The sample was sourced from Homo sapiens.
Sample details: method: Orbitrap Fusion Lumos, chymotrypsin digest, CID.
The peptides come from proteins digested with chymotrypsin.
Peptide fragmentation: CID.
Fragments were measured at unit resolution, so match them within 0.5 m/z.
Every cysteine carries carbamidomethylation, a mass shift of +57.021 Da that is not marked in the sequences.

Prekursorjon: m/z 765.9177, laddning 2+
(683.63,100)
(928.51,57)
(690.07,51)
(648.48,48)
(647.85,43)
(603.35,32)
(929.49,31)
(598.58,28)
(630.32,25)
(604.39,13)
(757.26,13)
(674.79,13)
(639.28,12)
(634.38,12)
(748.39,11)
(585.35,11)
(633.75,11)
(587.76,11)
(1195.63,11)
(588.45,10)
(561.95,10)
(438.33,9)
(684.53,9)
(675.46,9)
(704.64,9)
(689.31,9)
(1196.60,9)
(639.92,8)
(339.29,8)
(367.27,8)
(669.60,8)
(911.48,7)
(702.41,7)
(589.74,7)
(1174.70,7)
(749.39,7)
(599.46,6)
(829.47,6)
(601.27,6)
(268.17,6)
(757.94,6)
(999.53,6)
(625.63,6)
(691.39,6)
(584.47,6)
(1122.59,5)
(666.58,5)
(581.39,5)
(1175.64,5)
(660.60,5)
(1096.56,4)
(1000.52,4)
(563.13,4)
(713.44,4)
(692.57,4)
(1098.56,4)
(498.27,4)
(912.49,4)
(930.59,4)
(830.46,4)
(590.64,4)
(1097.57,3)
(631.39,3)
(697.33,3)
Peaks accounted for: y6 603.35 | y7 +V 702.41 | b7 829.47 | b8 +V 928.51 | b10 +PA 1096.56 | b11 +V 1195.63 | b11^2+ 598.58 | b12^2+ +V 647.85 | b13^2+ +A 683.63 | y6-H2O 585.35 | b8-NH3 911.48 | precursor-H2O^2+ 757.26 | y6 isotope 604.39 | b8-NH3 isotope 912.49 | b8 isotope 929.49 | b10 isotope 1097.57 | b11 isotope 1196.60
Plausible peptides:
1. SKKENNQVPAVVAF, almost certain
Modifications: none
Monoisotopic mass: 1529.8202 Da
Mass error: +0.4 ppm
Share of listed intensity explained: 47%
Taxon: Homo sapiens
Precursor neutral mass: 1529.821 Da
Stretches of unproven order: S1-Q7, P9-A10